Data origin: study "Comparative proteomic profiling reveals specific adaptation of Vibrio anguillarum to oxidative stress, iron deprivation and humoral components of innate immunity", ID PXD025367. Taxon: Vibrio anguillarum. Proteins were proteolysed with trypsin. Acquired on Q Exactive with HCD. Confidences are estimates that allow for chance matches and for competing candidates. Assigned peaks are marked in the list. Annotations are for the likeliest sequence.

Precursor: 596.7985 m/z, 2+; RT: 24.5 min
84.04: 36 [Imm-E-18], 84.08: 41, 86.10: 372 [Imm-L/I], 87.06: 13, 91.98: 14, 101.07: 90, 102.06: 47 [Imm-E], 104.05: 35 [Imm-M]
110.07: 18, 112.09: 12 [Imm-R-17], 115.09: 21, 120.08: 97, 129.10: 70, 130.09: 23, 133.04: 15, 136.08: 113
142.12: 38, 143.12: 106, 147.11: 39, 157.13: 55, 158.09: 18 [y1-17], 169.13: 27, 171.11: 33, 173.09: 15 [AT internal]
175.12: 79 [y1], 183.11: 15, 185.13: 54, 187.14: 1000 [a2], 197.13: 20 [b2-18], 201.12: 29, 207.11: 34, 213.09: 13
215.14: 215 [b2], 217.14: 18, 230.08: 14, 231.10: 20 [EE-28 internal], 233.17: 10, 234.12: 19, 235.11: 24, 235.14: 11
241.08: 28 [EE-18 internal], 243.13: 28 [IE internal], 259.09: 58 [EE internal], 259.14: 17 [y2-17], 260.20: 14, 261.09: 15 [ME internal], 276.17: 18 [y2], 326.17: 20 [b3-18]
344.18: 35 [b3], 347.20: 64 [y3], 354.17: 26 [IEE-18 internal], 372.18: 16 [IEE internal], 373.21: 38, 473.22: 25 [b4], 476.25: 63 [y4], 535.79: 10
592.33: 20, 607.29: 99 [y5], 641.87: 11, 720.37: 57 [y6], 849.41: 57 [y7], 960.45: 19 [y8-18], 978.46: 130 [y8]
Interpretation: TIEEIMEATR
Assignment confidence: 0.99
Modified residues: none; Calculated monoisotopic mass: 1191.5805 Da; Share of listed intensity explained: 70%; Cleavages seen: 8 of 9; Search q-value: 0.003; Protein: Branched-chain-amino-acid aminotransferase (ilvE, A0A191W0H2); Position in protein: 75-84; Peptide ends: one end was not made by the enzyme